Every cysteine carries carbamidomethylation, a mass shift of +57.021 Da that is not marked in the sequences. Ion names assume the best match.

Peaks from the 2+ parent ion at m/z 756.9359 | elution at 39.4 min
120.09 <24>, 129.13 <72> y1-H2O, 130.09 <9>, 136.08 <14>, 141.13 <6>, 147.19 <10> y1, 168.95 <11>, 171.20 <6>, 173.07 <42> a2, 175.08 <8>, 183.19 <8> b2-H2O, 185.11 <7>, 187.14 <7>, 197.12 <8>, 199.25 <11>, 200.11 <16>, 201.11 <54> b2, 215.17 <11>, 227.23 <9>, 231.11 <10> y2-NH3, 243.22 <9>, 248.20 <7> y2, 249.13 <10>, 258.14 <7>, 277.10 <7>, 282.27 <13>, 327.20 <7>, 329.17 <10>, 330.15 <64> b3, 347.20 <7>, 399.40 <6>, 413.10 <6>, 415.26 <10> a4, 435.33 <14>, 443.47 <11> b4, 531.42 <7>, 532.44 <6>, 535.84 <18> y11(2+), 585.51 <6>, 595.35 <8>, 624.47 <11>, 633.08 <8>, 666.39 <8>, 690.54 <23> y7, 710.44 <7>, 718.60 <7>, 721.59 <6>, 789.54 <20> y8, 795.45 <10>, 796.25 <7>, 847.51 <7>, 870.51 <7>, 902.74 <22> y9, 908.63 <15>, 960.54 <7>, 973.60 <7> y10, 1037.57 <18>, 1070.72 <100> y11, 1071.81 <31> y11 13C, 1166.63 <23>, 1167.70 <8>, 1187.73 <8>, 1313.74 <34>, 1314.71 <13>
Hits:
1. SLEIPAIVGTGNITK - 99%
Modifications: none
Calculated mass: 1511.8559 Da
Bonds covered: 9 of 14
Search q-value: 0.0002
Protein: Phosphoenolpyruvate-protein phosphotransferase (ptsI, Q9WXI6)
Position in protein: 196-210
Order not fixed by the main ion series: S1-L2, G9-I13

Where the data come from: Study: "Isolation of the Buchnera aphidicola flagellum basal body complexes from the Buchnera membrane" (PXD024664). The sample under study is from Buchnera aphidicola str. APS (Acyrthosiphon pisum). Sample conditions: strain: APS (symbiont of Acyrthosiphon pisum); material: Buchnera cells isolated from pea aphids; host: Acyrthosiphon pisum line LSR1, 4th instar. Cleaved with trypsin. Instrument of acquisition: Orbitrap Fusion. Fragment m/z values are accurate only to about 0.5.